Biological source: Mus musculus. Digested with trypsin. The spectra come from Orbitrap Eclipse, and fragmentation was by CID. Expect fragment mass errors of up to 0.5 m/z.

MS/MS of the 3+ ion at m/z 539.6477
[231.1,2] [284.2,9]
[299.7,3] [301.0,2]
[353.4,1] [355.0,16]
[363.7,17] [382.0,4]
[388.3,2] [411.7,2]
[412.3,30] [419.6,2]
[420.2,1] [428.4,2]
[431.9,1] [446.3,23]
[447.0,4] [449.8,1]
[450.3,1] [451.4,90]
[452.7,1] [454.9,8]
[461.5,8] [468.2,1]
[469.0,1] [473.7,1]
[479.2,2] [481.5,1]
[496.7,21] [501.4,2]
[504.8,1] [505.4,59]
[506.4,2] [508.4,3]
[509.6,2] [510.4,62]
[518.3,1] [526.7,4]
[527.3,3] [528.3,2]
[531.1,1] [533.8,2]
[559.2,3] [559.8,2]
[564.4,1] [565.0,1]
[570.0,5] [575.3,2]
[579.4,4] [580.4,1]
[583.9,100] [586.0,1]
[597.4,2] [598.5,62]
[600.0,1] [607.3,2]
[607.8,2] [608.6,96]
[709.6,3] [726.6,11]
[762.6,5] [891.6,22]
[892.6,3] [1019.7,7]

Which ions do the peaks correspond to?
y1 +K[+304.2071] 451.4
y2 +F 598.5
y3 +Q 726.6
y3(2+) 363.7
y4(2+) +E 428.4
y6(2+) +PG 505.4
b2 +[+304.2071]-GV 461.5
b3 +F 608.6
b5 +PG 762.6
b5(2+) 382.0
b6 +E 891.6
b6(2+) 446.3
b7 +Q 1019.7
b7(2+) 510.4
b8(2+) +F 583.9
y3-NH3 709.6
y3-H2O(2+) 355.0
y6-H2O(2+) 496.7
y7-H2O(2+) 570.0
p-H2O(3+) 533.8
b6 iso1 892.6

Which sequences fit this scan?
[+304.2071]-GVFPGEQFK[+304.2071], almost certain, 99%

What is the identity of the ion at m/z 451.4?
The identity of the m/z 451.4 peak is y1: the last residue (K), charge 1+.